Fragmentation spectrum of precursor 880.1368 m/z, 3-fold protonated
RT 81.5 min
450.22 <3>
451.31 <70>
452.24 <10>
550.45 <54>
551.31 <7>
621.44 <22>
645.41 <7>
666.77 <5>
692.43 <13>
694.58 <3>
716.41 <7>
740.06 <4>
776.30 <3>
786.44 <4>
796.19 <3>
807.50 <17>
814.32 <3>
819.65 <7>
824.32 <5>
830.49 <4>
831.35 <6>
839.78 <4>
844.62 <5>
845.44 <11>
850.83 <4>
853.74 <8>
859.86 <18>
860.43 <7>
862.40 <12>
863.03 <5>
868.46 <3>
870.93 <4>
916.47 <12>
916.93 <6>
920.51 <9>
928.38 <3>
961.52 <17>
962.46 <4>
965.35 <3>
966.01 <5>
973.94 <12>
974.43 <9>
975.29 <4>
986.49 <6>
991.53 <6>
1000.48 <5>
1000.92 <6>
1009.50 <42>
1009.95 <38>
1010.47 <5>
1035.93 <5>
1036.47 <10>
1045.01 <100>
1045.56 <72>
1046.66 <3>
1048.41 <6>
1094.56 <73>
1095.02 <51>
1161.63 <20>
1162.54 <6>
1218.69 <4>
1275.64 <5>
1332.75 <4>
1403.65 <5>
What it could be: {"(tmtpro)-GPSVANMSLGGGADEALDAAVK(tmtpro)": "99%"}
Calculated mass: 2637.3929 Da
Precursor mass error: -1.6 ppm
Cleavages seen: 16 of 21
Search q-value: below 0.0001
Protein's organism: Streptomyces formicae
Observed mass: 2637.389 Da
Residues the ladder does not order: G1-V4, D14-E15
Assignments: 451.31 -> y1+ | 550.45 -> y2+ | 621.44 -> y3+ | 692.43 -> y4+ | 807.50 -> y5+ | 920.51 -> y6+ | 991.53 -> y7+ | 796.19 -> y14++ | 645.41 -> b4+ | 716.41 -> b5+ | 830.49 -> b6+ | 961.52 -> b7+ | 1161.63 -> b9+ | 1275.64 -> b11+ | 1332.75 -> b12+ | 1403.65 -> b13+ | 859.86 -> b16++ | 916.47 -> b17++ | 973.94 -> b18++ | 1009.50 -> b19++ | 1045.01 -> b20++ | 1094.56 -> b21++ | 1000.48 -> b19-H2O++ | 1036.47 -> b20-H2O++ or b20-NH3++ | 452.24 -> y1+ iso1 | 551.31 -> y2+ iso1 | 962.46 -> b7+ iso1 | 1162.54 -> b9+ iso1

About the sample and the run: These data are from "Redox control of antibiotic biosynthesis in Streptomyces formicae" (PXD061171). The sample is from Streptomyces formicae. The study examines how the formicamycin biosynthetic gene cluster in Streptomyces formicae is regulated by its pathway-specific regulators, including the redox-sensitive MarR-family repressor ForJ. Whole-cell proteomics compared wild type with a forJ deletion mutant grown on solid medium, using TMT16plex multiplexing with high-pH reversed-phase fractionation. Sample conditions: material: whole-cell biomass; medium: SFM agar; time: 5 days growth. Enzyme: trypsin. The measurements used Orbitrap Eclipse as the mass spectrometer and CID for fragmentation. MS2 resolution: low (0.5 m/z tolerance).